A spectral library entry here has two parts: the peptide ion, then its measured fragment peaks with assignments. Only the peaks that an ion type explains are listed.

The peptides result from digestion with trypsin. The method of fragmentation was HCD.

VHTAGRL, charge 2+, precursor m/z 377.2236
110.072 58 Imm-H
112.087 2 Imm-R-NH3
209.140 15 a2
212.103 2 int(TAG-H2O)
230.114 6 int(TAG)
237.135 45 b2
239.113 4 int(HT)
271.177 6 y2-NH3
288.203 3 y2
318.683 80 y6-H2O²⁺
327.688 62 y6²⁺
338.182 2 b3
368.218 14 prec-H2O²⁺
399.235 1 y4-NH3
416.262 13 y4
499.300 9 y5-H2O
500.287 4 y5-NH3
517.310 100 y5
636.356 4 y6-H2O
654.369 12 y6
P(correct): 95%

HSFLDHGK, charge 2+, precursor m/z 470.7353
110.072 100 Imm-H
129.103 85 y1-H2O
130.087 21 y1-NH3
147.113 52 y1
204.134 12 y2
225.099 17 b2
341.194 14 y3
461.729 9 prec-H2O²⁺
600.275 13 b5
803.403 18 y7
P(correct): 98%

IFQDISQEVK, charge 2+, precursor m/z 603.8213
101.071 30 Imm-Q
120.081 94 Imm-F
129.102 27 y1-H2O
130.087 12 y1-NH3
147.113 24 y1
233.165 100 a2
246.181 17 y2
261.159 29 b2
345.141 10 int(SQE)
391.163 11 int(FQD)
444.210 16 int(QDIS)
464.741 26 y8-H2O²⁺
590.313 47 y5
703.399 34 y6
818.426 77 y7
928.471 12 y8-H2O
929.456 56 y8-NH3
946.482 75 y8
1093.549 33 y9
P(correct): 99%

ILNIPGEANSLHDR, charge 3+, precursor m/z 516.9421
102.056 14 Imm-E
110.072 18 Imm-H
175.119 52 y1
199.180 54 a2
227.175 35 b2
341.217 42 b3
539.755 14 y10-NH3²⁺
548.262 100 y10²⁺
627.327 18 y5
741.372 19 y6
812.408 20 y7
998.459 40 y9
1095.516 55 y10
P(correct): 99%